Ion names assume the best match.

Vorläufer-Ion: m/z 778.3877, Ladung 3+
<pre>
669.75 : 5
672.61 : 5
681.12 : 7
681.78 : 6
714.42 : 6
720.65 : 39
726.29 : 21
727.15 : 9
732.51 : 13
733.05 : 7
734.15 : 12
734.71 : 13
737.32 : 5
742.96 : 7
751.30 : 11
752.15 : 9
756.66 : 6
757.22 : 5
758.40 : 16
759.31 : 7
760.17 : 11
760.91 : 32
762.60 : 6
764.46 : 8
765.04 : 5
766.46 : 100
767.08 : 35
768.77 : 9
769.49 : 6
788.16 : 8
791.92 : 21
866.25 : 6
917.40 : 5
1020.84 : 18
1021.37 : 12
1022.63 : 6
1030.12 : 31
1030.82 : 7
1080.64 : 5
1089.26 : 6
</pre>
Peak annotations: 720.65 is b18^3+, 1030.12 is y17^2+, 791.92 is b13^2+, 734.71 is b12^2+, 751.30 is y6
Candidate: HHPEHFSGRPREDRVPHSR, 0.90
Formula: C99H149N39O28 | Theoretical neutral mass: 2332.1434 Da | Precursor mass error: -0.9 ppm | Matched intensity: 21% | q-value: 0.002 | From protein: Fibronectin (FN1, P02751) | Protein positions: 1483-1501 | Protein's organism: Homo sapiens | Neutral mass: 2332.141 Da | Order not shown by the fragments: P3-E12, R14-S18

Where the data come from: The biological material was derived from Homo sapiens. Digestion enzyme: trypsin. Run on LTQ Orbitrap Velos. The fragment scans are low resolution (about ±0.5 m/z).